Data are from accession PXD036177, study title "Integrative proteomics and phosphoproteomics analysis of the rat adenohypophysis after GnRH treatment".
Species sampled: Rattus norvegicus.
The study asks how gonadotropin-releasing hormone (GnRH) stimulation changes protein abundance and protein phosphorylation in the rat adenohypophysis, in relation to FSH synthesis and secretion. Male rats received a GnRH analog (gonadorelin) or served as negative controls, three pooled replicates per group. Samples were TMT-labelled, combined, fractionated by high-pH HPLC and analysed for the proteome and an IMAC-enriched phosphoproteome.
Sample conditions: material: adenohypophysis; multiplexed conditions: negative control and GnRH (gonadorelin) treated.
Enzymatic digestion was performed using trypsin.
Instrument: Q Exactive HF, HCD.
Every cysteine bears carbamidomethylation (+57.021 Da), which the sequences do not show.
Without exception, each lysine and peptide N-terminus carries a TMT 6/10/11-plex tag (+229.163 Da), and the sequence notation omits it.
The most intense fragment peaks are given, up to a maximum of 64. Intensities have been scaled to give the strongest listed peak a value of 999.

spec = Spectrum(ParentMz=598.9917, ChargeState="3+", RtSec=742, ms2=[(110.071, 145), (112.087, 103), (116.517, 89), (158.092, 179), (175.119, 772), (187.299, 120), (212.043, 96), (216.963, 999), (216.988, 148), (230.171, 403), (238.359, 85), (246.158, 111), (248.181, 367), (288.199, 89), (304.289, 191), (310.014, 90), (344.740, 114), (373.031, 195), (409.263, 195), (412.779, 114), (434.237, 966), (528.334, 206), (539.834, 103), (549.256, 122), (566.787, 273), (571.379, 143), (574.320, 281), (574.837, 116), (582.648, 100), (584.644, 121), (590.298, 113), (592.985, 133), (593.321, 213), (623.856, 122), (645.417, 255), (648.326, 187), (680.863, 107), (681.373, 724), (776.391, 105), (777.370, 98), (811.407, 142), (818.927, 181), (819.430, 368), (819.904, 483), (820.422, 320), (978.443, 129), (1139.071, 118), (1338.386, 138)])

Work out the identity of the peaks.
175.119  y1
246.158  y2
434.237  y4
549.256  y5
648.326  y6
777.370  y7
978.443  y9
344.740  b2++
409.263  b3++
574.320  b6++
623.856  b7++
681.373  b8++
158.092  y1-NH3
592.985  parent-H2O+++
593.321  parent-NH3+++
112.087  imm. R-NH3
230.171  tag ion

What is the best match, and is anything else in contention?
KTENSEVDTSAR [very strong]

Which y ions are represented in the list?
y1, y2, y4, y5, y6, y7 and y9.

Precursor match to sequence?
Calculated m/z: 598.9914; error: +0.4 ppm.

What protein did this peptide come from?
Biorientation of chromosomes in cell division 1-like 1 (Bod1l1, M0RC54), residues 1462 to 1473.